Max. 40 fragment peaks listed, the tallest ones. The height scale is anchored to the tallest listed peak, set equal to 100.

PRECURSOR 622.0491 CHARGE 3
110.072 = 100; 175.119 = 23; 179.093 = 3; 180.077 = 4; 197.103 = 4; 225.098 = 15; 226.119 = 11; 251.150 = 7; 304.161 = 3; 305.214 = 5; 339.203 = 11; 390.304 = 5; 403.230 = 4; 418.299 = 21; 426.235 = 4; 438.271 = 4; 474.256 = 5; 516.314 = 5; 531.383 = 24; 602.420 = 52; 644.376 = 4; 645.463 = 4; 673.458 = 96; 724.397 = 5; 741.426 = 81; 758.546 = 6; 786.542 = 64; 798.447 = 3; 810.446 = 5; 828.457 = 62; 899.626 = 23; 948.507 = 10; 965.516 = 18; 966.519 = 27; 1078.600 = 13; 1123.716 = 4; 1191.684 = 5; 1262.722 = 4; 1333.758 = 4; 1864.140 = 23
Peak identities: y1 at 175.119, y2 at 304.161, y3 at 403.230, y4 at 516.314, y5 at 644.376, y6 at 741.426, y7 at 828.457, y8 at 965.516, y9 at 1078.600, y10 at 1191.684, y11 at 1262.722, y12 at 1333.758, b1 at 418.299, b2 at 531.383, b3 at 602.420, b4 at 673.458, b5 at 786.542, b6 at 899.626, b8 at 1123.716, y6-NH3 at 724.397, y7-H2O at 810.446, y8-H2O 2+ at 474.256, a1 at 390.304, a4 at 645.463, a5 at 758.546, precursor at 1864.140, int. HS-CO at 197.103, int. HS at 225.098, int. PQ at 226.119, int. LH at 251.150, int. PQL at 339.203, int. SPQL at 426.235, int. PQLV at 438.271, H immonium at 110.072, cleaved tag at 305.214
Putative IDs:
1. (tmtpro)-LLAALLHSPQLVER (99%)
PTMs: a TMTpro tag on the N-terminus
Intensity explained: 94%
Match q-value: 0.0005
Protein match: Protein NCBP2AS2 (NCBP2AS2, Q69YL0)
Species: Homo sapiens
Order not shown by the fragments: none

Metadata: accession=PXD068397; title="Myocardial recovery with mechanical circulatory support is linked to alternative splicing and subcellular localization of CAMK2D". The material is from Homo sapiens. Proteins were proteolysed with trypsin. The mass spectrometer used for acquisition was Q Exactive HF-X. Multiply charged fragments may be listed at their singly charged m/z, since the data were charge-deconvoluted.